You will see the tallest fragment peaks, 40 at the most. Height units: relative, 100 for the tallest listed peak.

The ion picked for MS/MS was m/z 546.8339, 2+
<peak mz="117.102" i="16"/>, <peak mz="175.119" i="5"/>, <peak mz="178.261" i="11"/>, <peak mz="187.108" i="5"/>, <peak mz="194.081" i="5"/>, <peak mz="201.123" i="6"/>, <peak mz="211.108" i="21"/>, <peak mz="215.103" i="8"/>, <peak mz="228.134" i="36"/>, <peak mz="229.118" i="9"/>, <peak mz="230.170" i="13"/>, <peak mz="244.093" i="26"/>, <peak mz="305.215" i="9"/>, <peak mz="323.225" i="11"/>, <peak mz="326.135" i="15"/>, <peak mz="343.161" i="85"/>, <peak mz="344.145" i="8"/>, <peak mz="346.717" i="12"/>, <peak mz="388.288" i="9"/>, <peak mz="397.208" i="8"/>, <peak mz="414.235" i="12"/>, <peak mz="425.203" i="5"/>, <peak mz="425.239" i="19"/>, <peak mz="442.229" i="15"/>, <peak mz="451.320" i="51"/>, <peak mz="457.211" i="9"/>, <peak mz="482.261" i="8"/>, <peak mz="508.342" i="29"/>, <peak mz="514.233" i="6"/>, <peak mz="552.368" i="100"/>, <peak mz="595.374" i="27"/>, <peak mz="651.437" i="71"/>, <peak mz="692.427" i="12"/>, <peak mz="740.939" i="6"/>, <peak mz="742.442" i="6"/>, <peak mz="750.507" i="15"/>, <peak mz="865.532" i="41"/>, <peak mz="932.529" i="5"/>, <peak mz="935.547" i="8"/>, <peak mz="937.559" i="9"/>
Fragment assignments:
m/z 187.108: internal DV-CO
m/z 201.123: internal VT
m/z 211.108: b2-NH3
m/z 215.103: internal DV
m/z 228.134: b2
m/z 244.093: internal QD
m/z 305.215: tag ion
m/z 326.135: b3-NH3
m/z 343.161: b3
m/z 414.235: a4
m/z 425.203: b4-NH3
m/z 442.229: b4
m/z 451.320: y1
m/z 552.368: y2
m/z 651.437: y3
m/z 750.507: y4
m/z 865.532: y5
Best candidate: VQDVVTK[TMTpro] (prob. 0.98)
Mass error: +1.9 ppm; Bond coverage: 5 of 6; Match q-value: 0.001; Neutral mass: 1091.653 Da

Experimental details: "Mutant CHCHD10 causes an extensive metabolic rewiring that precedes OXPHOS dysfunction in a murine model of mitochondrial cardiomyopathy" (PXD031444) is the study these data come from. The sample originates from Mus musculus. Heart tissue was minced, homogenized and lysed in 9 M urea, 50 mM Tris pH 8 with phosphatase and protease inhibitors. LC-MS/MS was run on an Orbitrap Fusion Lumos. Conditions of this sample: material: heart. Digestion enzyme: trypsin. The measurements used Orbitrap Fusion Lumos as the mass spectrometer and HCD for fragmentation.